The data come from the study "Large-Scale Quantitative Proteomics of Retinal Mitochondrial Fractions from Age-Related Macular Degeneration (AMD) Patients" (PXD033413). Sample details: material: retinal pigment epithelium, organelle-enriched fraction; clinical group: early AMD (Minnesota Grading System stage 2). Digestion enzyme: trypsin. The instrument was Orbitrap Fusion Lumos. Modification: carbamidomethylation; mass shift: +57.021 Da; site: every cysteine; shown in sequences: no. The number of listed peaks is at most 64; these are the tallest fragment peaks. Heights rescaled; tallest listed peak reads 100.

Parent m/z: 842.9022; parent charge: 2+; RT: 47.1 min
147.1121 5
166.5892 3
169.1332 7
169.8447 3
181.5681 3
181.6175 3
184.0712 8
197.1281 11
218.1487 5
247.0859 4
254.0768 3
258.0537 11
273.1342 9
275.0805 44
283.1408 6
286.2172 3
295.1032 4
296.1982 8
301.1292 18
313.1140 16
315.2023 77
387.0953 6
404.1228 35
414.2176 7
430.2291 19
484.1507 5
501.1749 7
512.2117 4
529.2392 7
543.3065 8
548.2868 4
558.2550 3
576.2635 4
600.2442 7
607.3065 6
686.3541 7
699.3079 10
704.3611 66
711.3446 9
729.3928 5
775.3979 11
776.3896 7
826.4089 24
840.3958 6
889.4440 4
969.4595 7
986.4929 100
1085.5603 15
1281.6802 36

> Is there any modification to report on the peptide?
Modifications to report: none.

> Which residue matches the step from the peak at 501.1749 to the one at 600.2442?
Gap 99.0693: valine (V), residue mass 99.0684.

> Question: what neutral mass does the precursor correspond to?
In daltons, 1683.790, from (m/z − 1.00728) × 2.

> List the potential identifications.
NCEPVVPNAPPAYEK
Estimated confidence: high, 99%
Also possible: none

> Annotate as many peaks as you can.
147.1121: y1, 169.1332: PV-CO internal, 197.1281: PV internal, 247.0859: a2, 258.0537: b2-NH3, 275.0805: b2, 283.1408: PNA internal, 296.1982: PVV internal, 387.0953: b3-NH3, 404.1228: b3, 484.1507: b4-NH3, 501.1749: b4, 558.2550: PPAYE internal, 600.2442: b5, 607.3065: y5, 686.3541: y6-H2O, 699.3079: b6, 704.3611: y6, 775.3979: y7, 889.4440: y8, 969.4595: y9-NH3, 986.4929: y9, 1085.5603: y10, 1281.6802: y12

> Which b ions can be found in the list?
b2, b3, b4, b5 and b6.